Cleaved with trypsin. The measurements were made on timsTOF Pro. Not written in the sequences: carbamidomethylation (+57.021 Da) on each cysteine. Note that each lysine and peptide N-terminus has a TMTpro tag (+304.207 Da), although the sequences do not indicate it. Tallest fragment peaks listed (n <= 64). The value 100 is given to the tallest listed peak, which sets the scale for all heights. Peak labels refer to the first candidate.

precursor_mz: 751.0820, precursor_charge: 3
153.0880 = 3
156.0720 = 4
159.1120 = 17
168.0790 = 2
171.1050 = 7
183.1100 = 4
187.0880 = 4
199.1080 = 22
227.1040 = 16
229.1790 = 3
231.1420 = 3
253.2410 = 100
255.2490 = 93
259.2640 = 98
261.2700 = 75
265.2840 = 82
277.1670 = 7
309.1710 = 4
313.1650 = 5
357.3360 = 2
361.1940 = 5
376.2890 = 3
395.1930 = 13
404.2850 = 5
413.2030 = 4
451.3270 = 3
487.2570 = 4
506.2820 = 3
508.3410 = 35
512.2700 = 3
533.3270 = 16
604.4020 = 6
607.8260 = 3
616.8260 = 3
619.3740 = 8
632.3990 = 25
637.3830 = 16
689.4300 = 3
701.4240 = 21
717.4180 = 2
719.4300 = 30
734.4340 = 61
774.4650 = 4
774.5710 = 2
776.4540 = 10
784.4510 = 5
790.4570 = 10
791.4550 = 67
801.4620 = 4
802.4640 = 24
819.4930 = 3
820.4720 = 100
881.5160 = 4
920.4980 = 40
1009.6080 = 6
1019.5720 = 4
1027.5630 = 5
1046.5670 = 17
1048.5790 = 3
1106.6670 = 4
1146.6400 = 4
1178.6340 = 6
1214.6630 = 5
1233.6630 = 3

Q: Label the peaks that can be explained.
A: 199.1080 internal-TP, 227.1040 internal-PE, 376.2890 a1, 404.2850 b1, 413.2030 internal-PEVS, 451.3270 y1, 508.3410 y2, 512.2700 internal-PEVSV, 533.3270 b2, 604.4020 a3, 619.3740 y3-H2O, 632.3990 b3, 637.3830 y3, 701.4240 b4-H2O, 717.4180 y4-NH3, 719.4300 b4, 734.4340 y4, 791.4550 y5, 802.4640 b5-H2O, 820.4720 b5, 920.4980 y6, 1019.5720 y7, 1046.5670 b7, 1214.6630 b9-H2O

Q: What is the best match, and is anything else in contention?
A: VEVSTPEVSVEGPEGK - 0.99

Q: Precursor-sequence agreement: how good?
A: Theoretical m/z 751.0820; mass error +0.1 ppm.

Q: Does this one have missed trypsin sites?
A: Zero.

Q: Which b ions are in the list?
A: b1, b2, b3, b4, b5 and b7.

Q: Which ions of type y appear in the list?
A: y1, y2, y3, y4, y5, y6 and y7.